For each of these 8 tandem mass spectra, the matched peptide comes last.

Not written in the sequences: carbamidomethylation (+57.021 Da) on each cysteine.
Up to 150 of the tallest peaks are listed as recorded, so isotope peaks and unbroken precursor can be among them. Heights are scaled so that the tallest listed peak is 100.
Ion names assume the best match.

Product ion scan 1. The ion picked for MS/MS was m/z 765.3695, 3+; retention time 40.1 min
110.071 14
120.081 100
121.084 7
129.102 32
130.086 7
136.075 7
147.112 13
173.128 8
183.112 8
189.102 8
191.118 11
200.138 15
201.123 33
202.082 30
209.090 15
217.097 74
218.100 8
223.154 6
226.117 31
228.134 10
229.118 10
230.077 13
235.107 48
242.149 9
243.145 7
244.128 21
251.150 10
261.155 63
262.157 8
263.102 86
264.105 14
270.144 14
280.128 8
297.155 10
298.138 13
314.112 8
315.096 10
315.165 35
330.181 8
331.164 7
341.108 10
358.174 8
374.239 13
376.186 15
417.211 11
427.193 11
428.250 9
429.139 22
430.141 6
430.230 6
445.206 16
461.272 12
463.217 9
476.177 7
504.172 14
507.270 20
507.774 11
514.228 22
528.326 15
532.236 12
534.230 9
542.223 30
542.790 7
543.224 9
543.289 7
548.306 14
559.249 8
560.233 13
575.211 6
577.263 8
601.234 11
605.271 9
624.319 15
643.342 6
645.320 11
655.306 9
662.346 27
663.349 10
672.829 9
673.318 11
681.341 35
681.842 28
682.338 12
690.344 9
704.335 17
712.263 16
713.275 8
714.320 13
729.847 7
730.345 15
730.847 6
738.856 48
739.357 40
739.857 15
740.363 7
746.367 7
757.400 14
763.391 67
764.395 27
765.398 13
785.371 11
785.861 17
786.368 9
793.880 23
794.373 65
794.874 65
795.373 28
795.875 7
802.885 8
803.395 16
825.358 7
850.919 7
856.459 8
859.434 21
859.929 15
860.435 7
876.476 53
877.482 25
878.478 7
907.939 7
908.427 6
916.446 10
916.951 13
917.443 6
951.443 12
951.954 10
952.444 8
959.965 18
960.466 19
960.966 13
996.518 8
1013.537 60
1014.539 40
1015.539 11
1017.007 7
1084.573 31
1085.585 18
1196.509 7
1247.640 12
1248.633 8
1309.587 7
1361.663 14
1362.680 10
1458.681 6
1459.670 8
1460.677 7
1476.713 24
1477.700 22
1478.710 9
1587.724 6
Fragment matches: Imm-H at 110.07; Imm-F at 120.08; Imm-F isotope at 121.08; y1-H2O at 129.10; y1-NH3 at 130.09; Imm-Y at 136.08; y1 at 147.11; LS-CO internal at 173.13; LS-H2O internal at 183.11; NL-CO internal at 200.14; LS internal at 201.12; SN internal at 202.08; HL-CO internal at 223.15; NL internal at 228.13; DL internal at 229.12; N[Deamidated]N internal at 230.08; a2 at 235.11; LQ internal at 242.15; y2-H2O at 243.15; y2-NH3 at 244.13; HL internal at 251.15; y2 at 261.16; y2 isotope at 262.16; b2 at 263.10; b2 isotope at 264.11; LSN-H2O internal at 297.16; LSN internal at 315.17; b3-H2O at 358.17; y3 at 374.24; b3 at 376.19; LSNL internal at 428.25; y8-NH3²⁺ at 430.23; b4-H2O at 445.21; y4 at 461.27; b4 at 463.22; y9²⁺ at 507.27; y9²⁺ isotope at 507.77; y10²⁺ at 542.79; y10²⁺ isotope at 543.29; y5 at 548.31; b5-H2O at 559.25; b5-NH3 at 560.23; b5 at 577.26; y11²⁺ at 624.32; y6-NH3 at 645.32; y6 at 662.35; y6 isotope at 663.35; y12-NH3²⁺ at 672.83; b6-NH3 at 673.32; y12²⁺ at 681.34; y12²⁺ isotope at 681.84; y12²⁺ 2nd isotope at 682.34; b6 at 690.34; y13-H2O²⁺ at 729.85; y13-NH3²⁺ at 730.35; y13-NH3²⁺ isotope at 730.85; y13²⁺ at 738.86; y13²⁺ isotope at 739.36; y13²⁺ 2nd isotope at 739.86; y13²⁺ 3rd isotope at 740.36; y7-NH3 at 746.37; y7 at 763.39; y7 isotope at 764.40; y7 2nd isotope at 765.40; y14-H2O²⁺ at 793.88; y14-NH3²⁺ at 794.37; y14-NH3²⁺ isotope at 794.87; y14-NH3²⁺ 2nd isotope at 795.37; y14-NH3²⁺ 3rd isotope at 795.88; y14²⁺ at 802.89; y15-NH3²⁺ at 850.92; y15²⁺ at 859.43; y15²⁺ isotope at 859.93; y15²⁺ 2nd isotope at 860.44; y8 at 876.48; y8 isotope at 877.48; y8 2nd isotope at 878.48; y16-NH3²⁺ at 907.94; b16-H2O²⁺ at 908.43; y16²⁺ at 916.45; y16²⁺ isotope at 916.95; y17-NH3²⁺ at 951.44; y17²⁺ at 959.97; y17²⁺ isotope at 960.47; y17²⁺ 2nd isotope at 960.97; y9-NH3 at 996.52; y9 at 1013.54; y9 isotope at 1014.54; y9 2nd isotope at 1015.54; y10 at 1084.57; y10 isotope at 1085.59; y11 at 1247.64; y11 isotope at 1248.63; y13-H2O at 1458.68; y13-NH3 at 1459.67; y13-NH3 isotope at 1460.68; y13 at 1476.71; y14-NH3 at 1587.72
Ranking: {"FDLSNLQN[Deamidated]NYAHLTNSSINK": "90%", "FDLSNLQNN[Deamidated]YAHLTNSSINK": "10%"}
These differ only in where the modification sits.
Molecular formula: C99H152N28O35

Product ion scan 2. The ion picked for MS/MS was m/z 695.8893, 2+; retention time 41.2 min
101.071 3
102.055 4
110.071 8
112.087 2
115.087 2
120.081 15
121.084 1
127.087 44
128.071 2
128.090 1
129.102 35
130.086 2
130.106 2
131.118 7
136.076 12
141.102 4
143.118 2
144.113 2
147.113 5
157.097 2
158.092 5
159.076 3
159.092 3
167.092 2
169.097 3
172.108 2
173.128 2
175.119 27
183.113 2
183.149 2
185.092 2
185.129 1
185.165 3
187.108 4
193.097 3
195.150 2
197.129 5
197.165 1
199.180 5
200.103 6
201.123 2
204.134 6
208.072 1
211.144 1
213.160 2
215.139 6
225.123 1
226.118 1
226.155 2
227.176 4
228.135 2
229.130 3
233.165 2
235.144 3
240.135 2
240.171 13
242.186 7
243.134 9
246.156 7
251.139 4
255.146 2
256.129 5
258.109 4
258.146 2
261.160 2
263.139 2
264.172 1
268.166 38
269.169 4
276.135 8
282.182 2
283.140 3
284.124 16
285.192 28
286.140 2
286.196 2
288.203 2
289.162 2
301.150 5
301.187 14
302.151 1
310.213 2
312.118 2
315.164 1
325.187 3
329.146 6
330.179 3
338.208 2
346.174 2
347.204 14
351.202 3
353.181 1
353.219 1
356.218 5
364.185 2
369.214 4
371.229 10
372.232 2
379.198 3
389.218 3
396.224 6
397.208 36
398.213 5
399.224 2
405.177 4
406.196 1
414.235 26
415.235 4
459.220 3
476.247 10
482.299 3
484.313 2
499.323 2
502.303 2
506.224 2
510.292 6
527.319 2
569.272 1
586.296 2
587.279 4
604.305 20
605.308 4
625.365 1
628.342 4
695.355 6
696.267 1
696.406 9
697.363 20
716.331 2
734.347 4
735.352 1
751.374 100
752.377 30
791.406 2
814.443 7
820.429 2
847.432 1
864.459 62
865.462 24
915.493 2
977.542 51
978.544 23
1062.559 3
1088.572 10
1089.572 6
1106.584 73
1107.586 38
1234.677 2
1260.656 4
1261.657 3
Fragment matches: Imm-Q at 101.07; Imm-E at 102.06; Imm-R-NH3 at 112.09; Imm-F at 120.08; Imm-F isotope at 121.08; a1 at 129.10; a1 isotope at 130.11; b1 at 157.10; y1-NH3 at 158.09; y1 at 175.12; LI-CO internal at 199.18; EL-CO internal at 215.14; EL-H2O internal at 225.12; LI internal at 227.18; y2-NH3 at 229.13; IF-CO internal at 233.17; KE-H2O internal at 240.14; EL internal at 243.13; y2 at 246.16; QE internal at 258.11; KE internal at 258.15; IF internal at 261.16; b2-NH3 at 268.17; b2-NH3 isotope at 269.17; FQ internal at 276.14; b2 at 285.19; b2 isotope at 286.20; y3-NH3 at 330.18; ELI-H2O internal at 338.21; y3 at 347.20; KEL-H2O internal at 353.22; ELI internal at 356.22; KEL internal at 371.23; KEL internal isotope at 372.23; IFQ internal at 389.22; b3-H2O at 396.22; b3-NH3 at 397.21; b3-NH3 isotope at 398.21; FQE internal at 405.18; b3 at 414.24; b3 isotope at 415.24; y4-NH3 at 459.22; y4 at 476.25; KELI internal at 484.31; a4 at 499.32; LIFQ internal at 502.30; FQET internal at 506.22; b4-NH3 at 510.29; b4 at 527.32; y5-H2O at 586.30; y5-NH3 at 587.28; y5 at 604.31; y5 isotope at 605.31; y6-NH3 at 734.35; y6-NH3 isotope at 735.35; y6 at 751.37; y6 isotope at 752.38; y7-NH3 at 847.43; y7 at 864.46; y7 isotope at 865.46; y8 at 977.54; y8 isotope at 978.54; y9-H2O at 1088.57; y9-H2O isotope at 1089.57; y9 at 1106.58; y9 isotope at 1107.59; y10 at 1234.68
Ranking: {"[Carbamyl]-LKELIFQETAR": "99%"}
Molecular formula: C62H103N17O19

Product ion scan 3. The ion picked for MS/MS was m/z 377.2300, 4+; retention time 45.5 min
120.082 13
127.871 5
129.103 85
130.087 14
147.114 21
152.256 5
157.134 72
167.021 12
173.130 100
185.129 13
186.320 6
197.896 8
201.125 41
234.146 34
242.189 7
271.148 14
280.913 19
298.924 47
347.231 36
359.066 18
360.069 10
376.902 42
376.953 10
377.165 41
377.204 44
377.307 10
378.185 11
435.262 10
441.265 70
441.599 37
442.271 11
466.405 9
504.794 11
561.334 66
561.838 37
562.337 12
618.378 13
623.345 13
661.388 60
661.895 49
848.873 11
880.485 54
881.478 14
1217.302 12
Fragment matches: Imm-F at 120.08; y1-H2O at 129.10; y1-NH3 at 130.09; y1 at 147.11; a2 at 157.13; LS-CO internal at 173.13; b2 at 185.13; LS internal at 201.13; y2 at 234.15; LK internal at 242.19; y3 at 347.23; y11³⁺ at 441.27; y11³⁺ isotope at 441.60; y8²⁺ at 504.79; y9²⁺ at 561.33; y9²⁺ isotope at 561.84; y9²⁺ 2nd isotope at 562.34; y5 at 623.35; y11²⁺ at 661.39; y11²⁺ isotope at 661.90; y7 at 880.49
Ranking: {"ALSLLKKEFELSK": "99%"}
Molecular formula: C70H120N16O20

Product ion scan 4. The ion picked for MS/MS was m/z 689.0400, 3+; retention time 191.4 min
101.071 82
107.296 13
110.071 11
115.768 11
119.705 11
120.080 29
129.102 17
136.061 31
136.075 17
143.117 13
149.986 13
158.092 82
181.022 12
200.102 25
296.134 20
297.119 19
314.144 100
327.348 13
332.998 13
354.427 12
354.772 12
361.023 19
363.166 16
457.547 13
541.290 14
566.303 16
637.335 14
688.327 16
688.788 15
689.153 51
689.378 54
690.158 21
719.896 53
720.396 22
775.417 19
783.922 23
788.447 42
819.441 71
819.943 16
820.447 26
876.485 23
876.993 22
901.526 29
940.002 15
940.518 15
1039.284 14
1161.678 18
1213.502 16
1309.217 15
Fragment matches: Imm-Q at 101.07; Imm-F at 120.08; y1-H2O at 129.10; Imm-Y at 136.08; a2 at 158.09; AQ internal at 200.10; b3-H2O at 296.13; b3-NH3 at 297.12; b3 at 314.14; AQY internal at 363.17; y12²⁺ at 719.90; y12²⁺ isotope at 720.40; y13-NH3²⁺ at 775.42; y13²⁺ at 783.92; y7 at 788.45; y14²⁺ at 819.44; y14²⁺ isotope at 819.94; y14²⁺ 2nd isotope at 820.45; y8 at 901.53; y16²⁺ at 940.00; y10 at 1161.68
Ranking: {"NAQLAQYNFILVVGEKEK with an M+1 precursor": "90%"}
Molecular formula: C94H150N24O28

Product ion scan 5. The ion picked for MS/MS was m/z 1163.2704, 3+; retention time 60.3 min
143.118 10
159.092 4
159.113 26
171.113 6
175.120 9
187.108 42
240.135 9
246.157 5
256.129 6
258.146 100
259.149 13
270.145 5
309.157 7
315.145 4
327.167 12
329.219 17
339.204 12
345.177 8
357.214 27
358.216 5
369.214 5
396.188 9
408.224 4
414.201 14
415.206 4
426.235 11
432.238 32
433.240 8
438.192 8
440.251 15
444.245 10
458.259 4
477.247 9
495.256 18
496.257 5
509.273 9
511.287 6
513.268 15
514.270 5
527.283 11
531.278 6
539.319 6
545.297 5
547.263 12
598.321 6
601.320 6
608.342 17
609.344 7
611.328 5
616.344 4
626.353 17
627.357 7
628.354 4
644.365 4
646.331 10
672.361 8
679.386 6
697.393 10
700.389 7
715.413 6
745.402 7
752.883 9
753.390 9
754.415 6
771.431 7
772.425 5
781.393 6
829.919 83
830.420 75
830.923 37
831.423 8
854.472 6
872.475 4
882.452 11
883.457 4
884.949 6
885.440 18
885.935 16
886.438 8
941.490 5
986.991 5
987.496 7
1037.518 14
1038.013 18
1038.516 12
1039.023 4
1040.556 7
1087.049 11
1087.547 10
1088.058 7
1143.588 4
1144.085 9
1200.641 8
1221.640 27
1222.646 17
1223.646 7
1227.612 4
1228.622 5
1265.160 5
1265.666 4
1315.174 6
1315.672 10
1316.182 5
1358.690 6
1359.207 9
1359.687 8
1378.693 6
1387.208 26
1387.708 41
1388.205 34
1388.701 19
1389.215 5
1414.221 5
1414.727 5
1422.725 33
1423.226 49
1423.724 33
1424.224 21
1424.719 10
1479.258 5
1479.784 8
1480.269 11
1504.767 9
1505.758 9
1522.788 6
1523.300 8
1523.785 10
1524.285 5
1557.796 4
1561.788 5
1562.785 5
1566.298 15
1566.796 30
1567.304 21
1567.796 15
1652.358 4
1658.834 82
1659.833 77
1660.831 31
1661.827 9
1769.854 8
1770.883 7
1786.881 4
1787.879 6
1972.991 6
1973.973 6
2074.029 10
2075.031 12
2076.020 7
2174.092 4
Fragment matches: VA-CO internal at 143.12; Imm-W at 159.09; a2 at 159.11; VA internal at 171.11; y1 at 175.12; b2 at 187.11; b3-H2O at 240.14; y2 at 246.16; b3 at 258.15; b3 isotope at 259.15; PGPG internal at 309.16; WQ internal at 315.15; a4 at 329.22; b4-H2O at 339.20; AVSS internal at 345.18; b4 at 357.21; b4 isotope at 358.22; b5-H2O at 426.24; y3 at 432.24; y3 isotope at 433.24; b5 at 444.25; PLEH internal at 477.25; b6-H2O at 513.27; b6-H2O isotope at 514.27; b6 at 531.28; y4 at 547.26; y10²⁺ at 611.33; b7-H2O at 626.35; b7-H2O isotope at 627.36; b7 at 644.37; y5 at 646.33; b8-H2O at 697.39; y6 at 745.40; y13²⁺ at 752.88; y13²⁺ isotope at 753.39; b9-H2O at 754.42; y14²⁺ at 781.39; y15²⁺ at 829.92; y15²⁺ isotope at 830.42; y15²⁺ 2nd isotope at 830.92; y15²⁺ 3rd isotope at 831.42; y7 at 882.45; y7 isotope at 883.46; y16-H2O²⁺ at 884.95; y16-NH3²⁺ at 885.44; y16-NH3²⁺ isotope at 885.94; y16-NH3²⁺ 2nd isotope at 886.44; y17²⁺ at 986.99; y17²⁺ isotope at 987.50; y18²⁺ at 1037.52; y18²⁺ isotope at 1038.01; y18²⁺ 2nd isotope at 1038.52; y18²⁺ 3rd isotope at 1039.02; y19²⁺ at 1087.05; y19²⁺ isotope at 1087.55; y20²⁺ at 1143.59; y20²⁺ isotope at 1144.09; y10 at 1221.64; y10 isotope at 1222.65; y10 2nd isotope at 1223.65; y23²⁺ at 1315.17; y23²⁺ isotope at 1315.67; y23²⁺ 2nd isotope at 1316.18; y24²⁺ at 1358.69; y25-NH3²⁺ at 1378.69; y25²⁺ at 1387.21; y25²⁺ isotope at 1387.71; y25²⁺ 2nd isotope at 1388.21; y25²⁺ 3rd isotope at 1388.70; y26²⁺ at 1422.73; y26²⁺ isotope at 1423.23; y26²⁺ 2nd isotope at 1423.72; y26²⁺ 3rd isotope at 1424.22; y27²⁺ at 1479.26; y13 at 1504.77; y13 isotope at 1505.76; y28²⁺ at 1522.79; y28²⁺ isotope at 1523.30; y29-NH3²⁺ at 1557.80; y14 at 1561.79; y14 isotope at 1562.79; y29²⁺ at 1566.30; y29²⁺ isotope at 1566.80; y29²⁺ 2nd isotope at 1567.30; y29²⁺ 3rd isotope at 1567.80; y15 at 1658.83; y15 isotope at 1659.83; y15 2nd isotope at 1660.83; y15 3rd isotope at 1661.83; y16-NH3 at 1769.85; y16 at 1786.88; y16 isotope at 1787.88; y17 at 1972.99; y18 at 2074.03; y18 isotope at 2075.03; y18 2nd isotope at 2076.02
Ranking: {"SVAVSSIAGSTELLVTWQPGPGEPLEHVVDWAR": "99%"}
Molecular formula: C157H243N41O49

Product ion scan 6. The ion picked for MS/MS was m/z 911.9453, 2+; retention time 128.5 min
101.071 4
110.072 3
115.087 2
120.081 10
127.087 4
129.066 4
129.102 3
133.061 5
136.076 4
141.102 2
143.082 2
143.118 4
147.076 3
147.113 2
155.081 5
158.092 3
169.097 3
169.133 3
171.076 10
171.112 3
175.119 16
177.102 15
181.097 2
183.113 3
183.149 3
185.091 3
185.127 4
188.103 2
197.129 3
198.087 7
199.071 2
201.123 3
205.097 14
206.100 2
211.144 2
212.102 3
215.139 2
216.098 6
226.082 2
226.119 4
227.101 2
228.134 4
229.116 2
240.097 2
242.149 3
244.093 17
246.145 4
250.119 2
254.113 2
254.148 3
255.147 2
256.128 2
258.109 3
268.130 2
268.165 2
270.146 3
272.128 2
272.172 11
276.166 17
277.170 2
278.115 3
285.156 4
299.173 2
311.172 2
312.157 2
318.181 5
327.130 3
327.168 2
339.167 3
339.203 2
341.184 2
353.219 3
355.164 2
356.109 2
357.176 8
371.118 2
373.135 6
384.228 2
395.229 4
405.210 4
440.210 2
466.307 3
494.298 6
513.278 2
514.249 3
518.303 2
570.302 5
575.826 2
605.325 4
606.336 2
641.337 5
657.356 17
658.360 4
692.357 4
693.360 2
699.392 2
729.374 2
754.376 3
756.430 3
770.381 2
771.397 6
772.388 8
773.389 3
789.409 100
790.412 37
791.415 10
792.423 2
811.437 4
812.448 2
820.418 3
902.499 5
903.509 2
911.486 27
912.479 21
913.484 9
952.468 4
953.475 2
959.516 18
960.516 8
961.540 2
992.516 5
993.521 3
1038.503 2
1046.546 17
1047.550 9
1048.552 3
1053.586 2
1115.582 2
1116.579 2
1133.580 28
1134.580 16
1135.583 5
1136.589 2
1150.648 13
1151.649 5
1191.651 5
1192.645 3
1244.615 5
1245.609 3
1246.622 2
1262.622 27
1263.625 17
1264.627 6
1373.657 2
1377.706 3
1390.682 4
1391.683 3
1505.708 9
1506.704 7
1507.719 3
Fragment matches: Imm-Q at 101.07; Imm-F at 120.08; GI-CO internal at 143.12; y1-NH3 at 158.09; GI internal at 171.11; y1 at 175.12; a2 at 177.10; SL-H2O internal at 183.11; IP-CO internal at 183.15; PS internal at 185.09; SL internal at 201.12; b2 at 205.10; b2 isotope at 206.10; IP internal at 211.14; N[Deamidated]Q-CO internal at 216.10; LN[Deamidated] internal at 229.12; QE-H2O internal at 240.10; N[Deamidated]Q internal at 244.09; QE internal at 258.11; GIP internal at 268.17; y2 at 276.17; y2 isotope at 277.17; b3 at 318.18; LN[Deamidated]Q internal at 357.18; N[Deamidated]QE internal at 373.14; y3 at 405.21; PSSLE internal at 514.25; y5 at 605.33; y6 at 692.36; y6 isotope at 693.36; y7-H2O at 771.40; y7-NH3 at 772.39; y7-NH3 isotope at 773.39; y7 at 789.41; y7 isotope at 790.41; y7 2nd isotope at 791.42; y7 3rd isotope at 792.42; y8 at 902.50; y8 isotope at 903.51; y9 at 959.52; y9 isotope at 960.52; y10 at 1046.55; y10 isotope at 1047.55; y10 2nd isotope at 1048.55; y11 at 1133.58; y11 isotope at 1134.58; y11 2nd isotope at 1135.58; y11 3rd isotope at 1136.59; y12-H2O at 1244.62; y12-H2O isotope at 1245.61; y12-H2O 2nd isotope at 1246.62; y12 at 1262.62; y12 isotope at 1263.63; y12 2nd isotope at 1264.63; y13-NH3 at 1373.66; y13 at 1390.68; y13 isotope at 1391.68; y14 at 1505.71; y14 isotope at 1506.70; y14 2nd isotope at 1507.72
Ranking: {"GFLN[Deamidated]QESSGIPSSLETR": "95%"}
Molecular formula: C77H123N21O30

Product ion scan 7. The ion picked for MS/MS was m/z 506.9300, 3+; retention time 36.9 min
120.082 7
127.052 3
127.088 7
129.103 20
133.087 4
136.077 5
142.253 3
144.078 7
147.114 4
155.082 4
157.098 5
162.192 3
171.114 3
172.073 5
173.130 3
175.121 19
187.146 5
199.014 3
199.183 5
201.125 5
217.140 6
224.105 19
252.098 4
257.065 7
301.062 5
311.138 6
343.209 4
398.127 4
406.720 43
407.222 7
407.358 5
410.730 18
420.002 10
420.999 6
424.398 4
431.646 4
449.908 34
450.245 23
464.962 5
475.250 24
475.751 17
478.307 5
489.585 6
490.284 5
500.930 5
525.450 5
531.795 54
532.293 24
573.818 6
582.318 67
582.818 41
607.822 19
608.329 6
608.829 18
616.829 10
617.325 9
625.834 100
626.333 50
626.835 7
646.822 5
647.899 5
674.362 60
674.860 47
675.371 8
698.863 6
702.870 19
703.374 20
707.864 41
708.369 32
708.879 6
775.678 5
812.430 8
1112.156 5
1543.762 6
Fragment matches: Imm-F at 120.08; GP-CO internal at 127.09; a2 at 144.08; GP internal at 155.08; b2 at 172.07; y1 at 175.12; b3-NH3 at 252.10; y3 at 343.21; y7²⁺ at 410.73; y12³⁺ at 449.91; y12³⁺ isotope at 450.25; y8²⁺ at 475.25; y8²⁺ isotope at 475.75; y4 at 490.28; precursor-H2O³⁺ at 500.93; y9²⁺ at 531.80; y9²⁺ isotope at 532.29; y10²⁺ at 582.32; y10²⁺ isotope at 582.82; y11-H2O²⁺ at 616.83; y11-H2O²⁺ isotope at 617.33; y11²⁺ at 625.83; y11²⁺ isotope at 626.33; y11²⁺ 2nd isotope at 626.84; y12²⁺ at 674.36; y12²⁺ isotope at 674.86; y13²⁺ at 702.87; y13²⁺ isotope at 703.37
Ranking: {"NGPSTLESSRFPAR": "99%"}
Molecular formula: C64H103N21O22

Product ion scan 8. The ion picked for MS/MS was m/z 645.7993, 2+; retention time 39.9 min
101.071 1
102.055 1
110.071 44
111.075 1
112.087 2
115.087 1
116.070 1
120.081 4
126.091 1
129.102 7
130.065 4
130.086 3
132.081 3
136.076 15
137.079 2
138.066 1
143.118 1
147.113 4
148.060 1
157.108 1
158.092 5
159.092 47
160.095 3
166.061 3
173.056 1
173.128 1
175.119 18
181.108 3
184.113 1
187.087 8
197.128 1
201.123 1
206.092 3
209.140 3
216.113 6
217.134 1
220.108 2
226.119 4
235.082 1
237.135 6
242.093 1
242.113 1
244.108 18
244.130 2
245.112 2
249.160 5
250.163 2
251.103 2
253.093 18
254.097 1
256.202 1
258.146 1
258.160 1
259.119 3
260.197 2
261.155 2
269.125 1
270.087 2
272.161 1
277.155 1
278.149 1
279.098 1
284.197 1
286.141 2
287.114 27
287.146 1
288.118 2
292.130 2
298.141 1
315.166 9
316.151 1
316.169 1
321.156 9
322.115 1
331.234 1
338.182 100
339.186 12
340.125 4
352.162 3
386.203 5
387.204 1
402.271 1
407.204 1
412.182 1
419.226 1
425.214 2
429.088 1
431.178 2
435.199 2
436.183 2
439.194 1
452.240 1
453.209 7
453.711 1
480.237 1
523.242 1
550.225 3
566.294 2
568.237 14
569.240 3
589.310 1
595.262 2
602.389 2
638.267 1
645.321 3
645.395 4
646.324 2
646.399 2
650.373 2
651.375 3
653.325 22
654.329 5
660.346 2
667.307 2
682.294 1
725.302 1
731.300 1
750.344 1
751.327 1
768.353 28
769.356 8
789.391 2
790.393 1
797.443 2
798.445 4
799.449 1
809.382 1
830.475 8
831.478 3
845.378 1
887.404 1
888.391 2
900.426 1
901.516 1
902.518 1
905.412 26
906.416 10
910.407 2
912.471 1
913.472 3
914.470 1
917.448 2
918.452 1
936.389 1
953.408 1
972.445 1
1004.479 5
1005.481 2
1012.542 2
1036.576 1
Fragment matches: Imm-H at 110.07; Imm-H isotope at 111.08; Imm-R-NH3 at 112.09; Imm-Y at 136.08; Imm-Y isotope at 137.08; y1-H2O at 157.11; y1-NH3 at 158.09; Imm-W at 159.09; Imm-W isotope at 160.10; SI-CO internal at 173.13; y1 at 175.12; SI internal at 201.12; VH-CO internal at 209.14; VH internal at 237.14; DY-CO internal at 251.10; HD internal at 253.09; HD internal isotope at 254.10; a2 at 259.12; DY internal at 279.10; b2 at 287.11; b2 isotope at 288.12; DSI-H2O internal at 298.14; DSI internal at 316.15; y2-NH3 at 321.16; HDS-H2O internal at 322.12; y2 at 338.18; y2 isotope at 339.19; HDS internal at 340.13; VHD internal at 352.16; DSID internal at 431.18; y3-H2O at 435.20; y3-NH3 at 436.18; VHDS internal at 439.19; y3 at 453.21; b4 at 523.24; y4 at 566.29; b5 at 638.27; y5 at 653.33; y5 isotope at 654.33; b6 at 725.30; y6-H2O at 750.34; y6-NH3 at 751.33; y6 at 768.35; y6 isotope at 769.36; y7-H2O at 887.40; y7-NH3 at 888.39; y7 at 905.41; y7 isotope at 906.42; b8 at 953.41; y8 at 1004.48; y8 isotope at 1005.48
Ranking: {"[Carbamyl]-GWVHDSIDYR": "99%"}
Molecular formula: C57H79N17O18

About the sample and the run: The sample was sourced from Homo sapiens. Enzyme used for proteolysis: trypsin. MS/MS fragmentation: HCD.